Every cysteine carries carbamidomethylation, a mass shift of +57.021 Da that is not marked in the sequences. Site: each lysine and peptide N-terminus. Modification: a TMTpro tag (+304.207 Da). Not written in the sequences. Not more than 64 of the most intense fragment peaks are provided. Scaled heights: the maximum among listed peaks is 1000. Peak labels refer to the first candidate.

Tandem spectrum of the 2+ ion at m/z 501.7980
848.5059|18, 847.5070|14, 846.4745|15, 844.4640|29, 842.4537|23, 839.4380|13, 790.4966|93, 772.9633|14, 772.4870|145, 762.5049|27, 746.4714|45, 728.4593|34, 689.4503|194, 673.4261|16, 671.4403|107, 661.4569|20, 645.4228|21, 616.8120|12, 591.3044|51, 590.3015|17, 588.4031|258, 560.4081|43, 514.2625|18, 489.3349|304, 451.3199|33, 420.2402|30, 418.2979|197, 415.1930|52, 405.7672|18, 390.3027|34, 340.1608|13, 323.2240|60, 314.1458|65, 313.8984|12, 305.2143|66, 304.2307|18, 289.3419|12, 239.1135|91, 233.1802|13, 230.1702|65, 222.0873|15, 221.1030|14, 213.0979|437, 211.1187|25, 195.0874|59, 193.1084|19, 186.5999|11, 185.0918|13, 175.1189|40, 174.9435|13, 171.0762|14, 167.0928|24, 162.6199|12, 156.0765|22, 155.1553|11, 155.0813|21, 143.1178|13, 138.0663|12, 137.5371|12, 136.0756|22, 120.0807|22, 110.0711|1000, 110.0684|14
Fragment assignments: y2 +HG (213.10); y3 +T (314.15); y4 +T (415.19); y5 +V (514.26); b1 +L (418.30); b2 +A (489.33); b3 +V (588.40); b4 +T (689.45); b5 +T (790.50); y2-H2O (195.09); b4-H2O (671.44); b5-H2O (772.49); a1 (390.30); a3 (560.41); a4 (661.46); a5 (762.50); internal-TH-CO (211.12); internal-TH-H2O (221.10); internal-TH (239.11); internal-TTH (340.16); imm(H) (110.07); intact tag (305.21)
Putative peptide: LAVTTHG
Conf.: fairly confident
Other candidates: none found
Modifications: only the fixed ones
Monoisotopic mass: 1001.5830 Da
Bonds covered: 5 of 6
Protein: Prothrombin (F2, P00734)
Protein's organism: Homo sapiens
Cleavage: one end was not made by the enzyme

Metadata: The sample was sourced from Homo sapiens. Proteins were cut into peptides with trypsin. Instrument: Orbitrap Exploris 480 (fragmentation by HCD).